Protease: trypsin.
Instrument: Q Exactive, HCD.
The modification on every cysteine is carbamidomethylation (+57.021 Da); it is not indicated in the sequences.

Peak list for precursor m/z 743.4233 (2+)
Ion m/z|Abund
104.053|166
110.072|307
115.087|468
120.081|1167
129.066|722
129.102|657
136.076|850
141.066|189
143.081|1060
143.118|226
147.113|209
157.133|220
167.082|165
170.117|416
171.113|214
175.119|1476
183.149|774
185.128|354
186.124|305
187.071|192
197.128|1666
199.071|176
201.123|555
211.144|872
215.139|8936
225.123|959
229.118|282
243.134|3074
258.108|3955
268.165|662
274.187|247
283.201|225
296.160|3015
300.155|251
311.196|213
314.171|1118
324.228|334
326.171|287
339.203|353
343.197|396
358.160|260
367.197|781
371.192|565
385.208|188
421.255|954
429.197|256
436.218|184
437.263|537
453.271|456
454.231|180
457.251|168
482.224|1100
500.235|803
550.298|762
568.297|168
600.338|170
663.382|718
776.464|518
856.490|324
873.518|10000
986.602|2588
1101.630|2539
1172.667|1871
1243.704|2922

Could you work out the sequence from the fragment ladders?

Neutral mass 1484.832 Da (precursor m/z 743.4233, 2+).

We read the y series from the C-terminus, starting from water plus a proton (19.018):
y1 175.119: +156.101 = R
y2 274.187: +99.068 = V
y3 421.255: +147.068 = F
y4 550.298: +129.043 = E
y5 663.382: +113.084 = L/I
y6 776.464: +113.082 = L/I
y7 873.518: +97.054 = P
y8 986.602: +113.084 = L/I
y9 1101.630: +115.028 = D
y10 1172.667: +71.037 = A
y11 1243.704: +71.037 = A
Spacing between the final y ion and MH+: 242.14 = perhaps E + L/I, or K + N (order unknown)

With a proton (1.007) as the starting point, the b ladder from the N-terminus reads:
b2 243.134: +242.127 = perhaps E + L/I, or K + N (order unknown)
b3 314.171: +71.037 = A
b4 385.208: +71.037 = A
b5 500.235: +115.027 = D

From these steps alone: [242.127 Da]AADLPLLEFVR. Mass does not tell L from I, so L stands for either.

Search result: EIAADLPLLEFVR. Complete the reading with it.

242.127: EI, 242.127 by calculation
Calculated mass 1484.824 Da; observed 1484.832 Da.

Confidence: high
Ions assigned: 115.09 [int(AA-CO)], 120.08 [Imm-F], 143.08 [int(AA)], 157.13 [int(IA-CO)], 175.12 [y(1)], 183.15 [int(LP-CO)], 185.13 [int(IA)], 187.07 [int(AD)], 201.12 [int(DL-CO)], 211.14 [int(LP)], 215.14 [a(2)], 225.12 [b(2)-H2O], 229.12 [int(DL)], 243.13 [b(2)], 258.11 [int(AAD)], 274.19 [y(2)], 296.16 [b(3)-H2O], 300.16 [int(ADL)], 314.17 [b(3)], 324.23 [int(LPL)], 326.17 [int(DLP)], 367.20 [b(4)-H2O], 371.19 [int(IAAD)], 385.21 [b(4)], 421.26 [y(3)], 437.26 [y(7)^2+], 453.27 [int(PLLE)], 482.22 [b(5)-H2O], 500.24 [b(5)], 550.30 [y(4)], 600.34 [int(PLLEF)], 663.38 [y(5)], 776.46 [y(6)], 856.49 [y(7)-NH3], 873.52 [y(7)], 986.60 [y(8)], 1101.63 [y(9)], 1172.67 [y(10)], 1243.70 [y(11)]